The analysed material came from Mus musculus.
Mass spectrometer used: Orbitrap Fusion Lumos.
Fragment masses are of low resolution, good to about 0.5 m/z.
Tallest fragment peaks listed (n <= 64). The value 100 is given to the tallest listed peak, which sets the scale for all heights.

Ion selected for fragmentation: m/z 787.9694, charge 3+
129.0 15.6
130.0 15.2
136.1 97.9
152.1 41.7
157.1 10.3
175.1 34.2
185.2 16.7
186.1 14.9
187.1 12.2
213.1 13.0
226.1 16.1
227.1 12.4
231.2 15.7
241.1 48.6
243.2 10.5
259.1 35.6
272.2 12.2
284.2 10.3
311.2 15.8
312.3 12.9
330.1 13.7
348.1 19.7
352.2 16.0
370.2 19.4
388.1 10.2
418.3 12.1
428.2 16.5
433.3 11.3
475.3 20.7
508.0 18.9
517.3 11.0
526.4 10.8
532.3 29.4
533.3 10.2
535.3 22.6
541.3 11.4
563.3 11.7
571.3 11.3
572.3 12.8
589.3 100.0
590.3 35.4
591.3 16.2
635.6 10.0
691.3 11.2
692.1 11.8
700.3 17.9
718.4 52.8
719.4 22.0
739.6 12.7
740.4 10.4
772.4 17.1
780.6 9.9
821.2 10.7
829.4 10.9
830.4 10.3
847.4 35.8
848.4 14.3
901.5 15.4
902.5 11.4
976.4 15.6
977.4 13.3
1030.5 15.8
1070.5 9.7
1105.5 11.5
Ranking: {"AGPLGGSS(+79.97)YEEEEEEEGGGGGER": "50%", "AGPLGGS(+79.97)SYEEEEEEEGGGGGER": "50%"}
Same sequence; the site is what is uncertain.
Observed mass: 2360.886 Da
Annotation (best match):
129.0 15.6 (b2)
130.0 15.2 (unknown)
136.1 97.9 (immonium Y)
152.1 41.7 (unknown)
157.1 10.3 (unknown)
175.1 34.2 (y1)
185.2 16.7 (unknown)
186.1 14.9 (unknown)
187.1 12.2 (unknown)
213.1 13.0 (unknown)
226.1 16.1 (b3)
227.1 12.4 (unknown)
231.2 15.7 (unknown)
241.1 48.6 (unknown)
243.2 10.5 (unknown)
259.1 35.6 (unknown)
272.2 12.2 (unknown)
284.2 10.3 (unknown)
311.2 15.8 (unknown)
312.3 12.9 (unknown)
330.1 13.7 (unknown)
348.1 19.7 (unknown)
352.2 16.0 (unknown)
370.2 19.4 (unknown)
388.1 10.2 (unknown)
418.3 12.1 (y4)
428.2 16.5 (unknown)
433.3 11.3 (unknown)
475.3 20.7 (y5)
508.0 18.9 (unknown)
517.3 11.0 (unknown)
526.4 10.8 (unknown)
532.3 29.4 (y6)
533.3 10.2 (y6 M+1)
535.3 22.6 (unknown)
541.3 11.4 (unknown)
563.3 11.7 (unknown)
571.3 11.3 (y7-H2O)
572.3 12.8 (y7-NH3)
589.3 100.0 (y7)
590.3 35.4 (y7 M+1)
591.3 16.2 (unknown)
635.6 10.0 (unknown)
691.3 11.2 (unknown)
692.1 11.8 (unknown)
700.3 17.9 (y8-H2O)
718.4 52.8 (y8)
719.4 22.0 (y8 M+1)
739.6 12.7 (unknown)
740.4 10.4 (unknown)
772.4 17.1 (b9-H3PO4)
780.6 9.9 (unknown)
821.2 10.7 (unknown)
829.4 10.9 (y9-H2O)
830.4 10.3 (unknown)
847.4 35.8 (y9)
848.4 14.3 (y9 M+1)
901.5 15.4 (unknown)
902.5 11.4 (unknown)
976.4 15.6 (y10)
977.4 13.3 (unknown)
1030.5 15.8 (unknown)
1070.5 9.7 (unknown)
1105.5 11.5 (y11)